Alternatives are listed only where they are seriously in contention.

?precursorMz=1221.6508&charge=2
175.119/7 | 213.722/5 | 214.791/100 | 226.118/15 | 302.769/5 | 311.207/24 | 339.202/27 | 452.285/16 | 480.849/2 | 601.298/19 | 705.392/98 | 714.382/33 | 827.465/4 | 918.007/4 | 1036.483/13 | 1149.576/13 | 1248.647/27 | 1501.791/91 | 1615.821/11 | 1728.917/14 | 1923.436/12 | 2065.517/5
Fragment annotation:
- 705.392: y6+
- 1501.791: y14+
- 714.382: b7+
- 1248.647: y11+
- 339.202: int PAGI
- 601.298: b6+
- 452.285: int PAGIL
- 226.118: int PQ
- 1728.917: y16+
- 1149.576: y10+
- 1615.821: y15+
- 827.465: b8+
Best hit: LFDPAGILNPGVVLTDDPQGYLK
Assignment confidence: strong, 90%
Not ruled out: none in contention
Modified residues: none; Formula: C113H176N26O34; Intensity explained: 68%; Cleavages seen: 7 of 22; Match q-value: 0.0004; Observed mass: 2441.287 Da; Order not shown by the fragments: L1-G6, P10-V12, L14-D17, P18-K23

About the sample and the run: Conditions of this sample: organism: Homo sapiens (ancient); material: dental calculus; extract: demineralized, SP3 protein extraction. Peptides were produced with trypsin as the protease. Instrument of acquisition: Q Exactive.